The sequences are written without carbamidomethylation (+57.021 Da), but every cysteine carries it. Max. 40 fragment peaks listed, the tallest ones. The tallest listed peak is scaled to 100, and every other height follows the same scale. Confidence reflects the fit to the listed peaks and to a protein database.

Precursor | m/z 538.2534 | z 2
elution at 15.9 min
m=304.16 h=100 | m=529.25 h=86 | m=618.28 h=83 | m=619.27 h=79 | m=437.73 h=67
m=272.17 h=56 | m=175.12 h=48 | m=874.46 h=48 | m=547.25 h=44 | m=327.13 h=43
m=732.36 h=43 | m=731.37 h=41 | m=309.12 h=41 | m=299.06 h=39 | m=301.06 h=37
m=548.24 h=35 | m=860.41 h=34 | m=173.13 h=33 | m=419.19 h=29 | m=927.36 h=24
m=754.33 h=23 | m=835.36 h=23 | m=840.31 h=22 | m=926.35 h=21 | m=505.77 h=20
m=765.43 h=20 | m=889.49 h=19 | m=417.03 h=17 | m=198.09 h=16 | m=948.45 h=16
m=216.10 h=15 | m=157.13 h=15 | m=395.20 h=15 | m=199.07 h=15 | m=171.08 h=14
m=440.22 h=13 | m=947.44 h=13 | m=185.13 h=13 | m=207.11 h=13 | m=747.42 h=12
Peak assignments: 157.13 -> LA-CO internal, 175.12 -> y1, 185.13 -> LA internal, 198.09 -> b2-H2O, 199.07 -> b2-NH3, 216.10 -> b2, 304.16 -> y2, 327.13 -> b3-H2O, 419.19 -> y3, 440.22 -> b4-H2O, 529.25 -> parent-H2O²⁺, 547.25 -> y4, 618.28 -> y5, 731.37 -> y6, 754.33 -> b7-H2O, 860.41 -> y7, 947.44 -> y8
Sequences that fit:
1. QSQ(+0.98)LAQDER (0.98)
PTMs: deamidation on Q3
Monoisotopic mass: 1074.4942 Da
Error: -1.8 ppm
Cleavages seen: 8 of 8
Residues whose order the peaks leave open: none

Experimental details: The material is from Homo sapiens. Recorded for this sample: run type: fraction series; strain: Jurkat; material: cell lysate; extract: ubiquitinated peptides (COFRADIC enrichment); method: Q Exactive. The proteins were cleaved with trypsin. Fragmentation was done with HCD.